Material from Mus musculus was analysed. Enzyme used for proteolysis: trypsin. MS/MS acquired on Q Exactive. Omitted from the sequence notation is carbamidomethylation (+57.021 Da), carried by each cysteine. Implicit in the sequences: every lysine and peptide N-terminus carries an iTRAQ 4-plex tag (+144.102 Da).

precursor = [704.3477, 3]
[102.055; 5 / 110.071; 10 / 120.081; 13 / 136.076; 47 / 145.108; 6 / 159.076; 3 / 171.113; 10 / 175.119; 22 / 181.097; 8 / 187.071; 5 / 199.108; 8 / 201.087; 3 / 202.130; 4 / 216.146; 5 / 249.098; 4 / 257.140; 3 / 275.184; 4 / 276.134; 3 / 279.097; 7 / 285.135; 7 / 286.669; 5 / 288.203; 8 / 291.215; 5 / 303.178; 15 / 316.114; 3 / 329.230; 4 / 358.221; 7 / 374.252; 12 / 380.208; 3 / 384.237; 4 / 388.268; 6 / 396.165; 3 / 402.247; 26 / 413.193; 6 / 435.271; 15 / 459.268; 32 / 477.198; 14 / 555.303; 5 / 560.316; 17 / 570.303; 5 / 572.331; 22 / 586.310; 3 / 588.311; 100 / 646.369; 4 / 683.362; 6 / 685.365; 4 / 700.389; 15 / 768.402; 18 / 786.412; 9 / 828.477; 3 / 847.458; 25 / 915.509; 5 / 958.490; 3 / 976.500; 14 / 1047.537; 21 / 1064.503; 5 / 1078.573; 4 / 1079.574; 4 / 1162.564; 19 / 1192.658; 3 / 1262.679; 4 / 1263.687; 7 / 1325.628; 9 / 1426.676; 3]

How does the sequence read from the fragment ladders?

The precursor at m/z 704.3477 with charge 3+ has a neutral mass of 2110.021 Da.

Here is the y series, read from the C-terminus and starting from water plus a proton (19.018):
y1 175.119: +156.101 = R
y2 288.203: +113.084 = L/I
y3 435.271: +147.068 = F
y4 572.331: +137.060 = H
y5 700.389: +128.058 = Q
y6 847.458: +147.069 = F
y7 976.500: +129.042 = E
y8 1047.537: +71.037 = A
y9 1162.564: +115.027 = D
y10 1325.628: +163.064 = Y
y11 1426.676: +101.048 = T
From the end of the y ladder to the whole peptide (MH+): 684.35 = an unread stretch

The b-ion series, read from the N-terminus, with a start of 1.007 (one proton):
b1 202.130: +201.123 = G with the terminal +144.10
b2 303.178: +101.048 = T
b3 402.247: +99.069 = V
b4 459.268: +57.021 = G
b5 588.311: +129.043 = E
b6 685.365: +97.054 = P
b7 786.412: +101.047 = T
b9 1064.503: +278.091 = a gap that fits D + Y, or F + M, or M + M(+15.99) (order open)

Spectrum assigned to GTVGEPTYDAEFQHFLR (calc. 2110.024 Da). Telling L from I takes more than these masses.

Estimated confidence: 0.99
Peak annotations:
immonium E 102.055
immonium H 110.071
immonium F 120.081
immonium Y 136.076
whole tag 145.108
internal GE-CO 159.076
internal PT-CO 171.113
y1 175.119
internal PT-H2O 181.097
internal GE 187.071
internal PT 199.108
internal AE 201.087
b1 202.130
internal HF-CO 257.140
a2 275.184
internal FQ 276.134
internal YD 279.097
internal HF 285.135
y4++ 286.669
y2 288.203
b2 303.178
internal DAE 316.114
a3 374.252
b3-H2O 384.237
b3 402.247
internal FQH 413.193
y3 435.271
b4 459.268
internal PTYD 477.198
y4-NH3 555.303
a5 560.316
b5-H2O 570.303
y4 572.331
b5 588.311
y5-NH3 683.362
b6 685.365
y5 700.389
b7-H2O 768.402
b7 786.412
y6 847.458
y7-H2O 958.490
y7 976.500
y8 1047.537
b9 1064.503
y9 1162.564
y10 1325.628
y11 1426.676